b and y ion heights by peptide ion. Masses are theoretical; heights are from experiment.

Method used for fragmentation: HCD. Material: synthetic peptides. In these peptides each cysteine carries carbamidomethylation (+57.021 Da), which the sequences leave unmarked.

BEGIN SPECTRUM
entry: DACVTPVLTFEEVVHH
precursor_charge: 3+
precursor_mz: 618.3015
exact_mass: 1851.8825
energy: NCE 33
mz	Intensity	Ion
156.0768	1.000	y1+
187.0713	0.320	b2+
246.1399	0.010	y4++
293.1357	0.310	y2+
347.1020	0.560	b3+
375.1825	0.010	y6++
392.2041	0.170	y3+
446.1704	0.060	b4+
448.7167	0.070	y7++
491.2725	0.140	y4+
499.2405	0.050	y8++
547.2181	0.130	b5+
555.7825	0.090	y9++
605.3168	0.040	y10++
620.3151	0.230	y5+
644.2708	0.020	b6+
653.8431	0.550	y11++
704.3670	0.340	y12++
743.3392	0.050	b7+
749.3577	0.260	y6+
856.4233	0.020	b8+
896.4261	0.270	y7+
997.4738	0.320	y8+
1110.5579	0.220	y9+
1209.6262	0.050	y10+
1306.6790	0.080	y11+
END SPECTRUM

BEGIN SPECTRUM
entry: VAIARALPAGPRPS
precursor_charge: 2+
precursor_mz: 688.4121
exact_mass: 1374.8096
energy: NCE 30
mz	Intensity	Ion
106.0499	0.030	y1+
171.1128	0.060	b2+
203.1026	0.680	y2+
284.1969	0.060	b3+
355.2340	0.040	b4+
511.3351	0.130	b5+
513.2780	0.050	y5+
582.3722	0.040	b6+
584.3151	0.040	y6+
587.3644	1.000	b12++
603.3593	0.050	y12++
635.8907	0.100	b13++
681.3679	0.480	y7+
695.4563	0.290	b7+
794.4519	0.100	y8+
863.5461	0.090	b9+
865.4890	0.270	y9+
920.5676	0.110	b10+
END SPECTRUM

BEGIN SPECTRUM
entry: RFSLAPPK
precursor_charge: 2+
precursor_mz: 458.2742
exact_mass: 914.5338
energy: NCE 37
mz	Intensity	Ion
147.1128	0.040	y1+
244.1656	0.280	y2+
341.2183	0.230	y3+
391.2088	0.050	b3+
504.2929	0.280	b4+
575.3300	1.000	b5+
672.3828	0.020	b6+
END SPECTRUM

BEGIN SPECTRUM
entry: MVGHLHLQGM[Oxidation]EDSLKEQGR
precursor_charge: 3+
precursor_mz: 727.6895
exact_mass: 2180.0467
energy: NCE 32
mz	Intensity	Ion
175.1190	0.263	y1+
231.1162	0.211	b2+
232.1404	0.158	y2+
309.1719	0.368	y5++
360.1990	0.526	y3+
365.7140	0.158	y6++
409.2299	0.368	y7++
425.1966	0.526	b4+
458.7447	0.211	b8++
466.7434	0.316	y8++
487.2555	0.211	b9++
489.2416	1.000	y4+
531.2647	0.158	y9++
538.2806	0.474	b5+
560.7731	0.211	b10++
604.7824	0.105	y10++
617.3365	0.947	y5+
625.2944	0.053	b11++
633.2932	0.368	y11++
675.3395	0.474	b6+
682.8079	0.105	b12++
697.3224	0.158	y12++
726.3239	0.158	b13++
730.4206	0.316	y6+
753.8645	0.421	y13++
788.4236	0.421	b7+
817.4526	0.684	y7+
822.3939	0.895	y14++
878.9360	0.474	y15++
916.4822	0.368	b8+
932.4796	0.474	y8+
975.9761	0.684	y17++
1025.5104	0.263	y18++
1061.5222	0.316	y9+
1265.5791	0.211	y11+
1393.6376	0.105	y12+
END SPECTRUM

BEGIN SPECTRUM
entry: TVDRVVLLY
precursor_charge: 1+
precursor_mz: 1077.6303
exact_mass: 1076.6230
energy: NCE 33
mz	Intensity	Ion
201.1234	0.100	b2+
295.1652	0.030	y2+
316.1503	0.040	b3+
472.2514	0.330	b4+
571.3198	0.100	b5+
670.3882	0.150	b6+
762.4872	1.000	y6+
783.4723	0.280	b7+
877.5142	0.050	y7+
896.5564	0.540	b8+
976.5826	0.030	y8+
END SPECTRUM

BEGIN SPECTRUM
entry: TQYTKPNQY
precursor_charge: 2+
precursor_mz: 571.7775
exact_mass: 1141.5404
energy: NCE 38
mz	Intensity	Ion
182.0812	0.160	y1+
230.1135	1.000	b2+
310.1397	0.210	y2+
393.1768	0.080	b3+
424.1827	0.100	y3+
494.2245	0.030	b4+
521.2354	0.980	y4+
622.3195	0.020	b5+
649.3304	0.260	y5+
719.3723	0.010	b6+
750.3781	0.150	y6+
913.4414	0.260	y7+
END SPECTRUM

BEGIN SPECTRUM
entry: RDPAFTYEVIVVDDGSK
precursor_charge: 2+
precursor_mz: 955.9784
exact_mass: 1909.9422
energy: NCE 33
mz	Intensity	Ion
147.1128	0.270	y1+
234.1448	0.290	y2+
272.1353	0.840	b2+
291.1663	1.000	y3+
406.1932	0.690	y4+
440.2252	0.050	b4+
490.7273	0.250	b8++
521.2202	0.530	y5+
540.2615	0.290	b9++
587.2936	0.130	b5+
596.8035	0.130	b10++
620.2886	0.500	y6+
646.3377	0.040	b11++
688.3413	0.140	b6+
719.3570	0.400	y7+
832.4411	0.180	y8+
851.4046	0.110	b7+
931.5095	0.090	y9+
980.4472	0.560	b8+
1060.5521	0.040	y10+
1079.5156	0.480	b9+
1192.5997	0.410	b10+
1223.6154	0.020	y11+
1291.6681	0.340	b11+
1390.7366	0.140	b12+
1505.7634	0.190	b13+
1620.7904	0.150	b14+
1639.8214	0.070	y15+
1677.8119	0.020	b15+
END SPECTRUM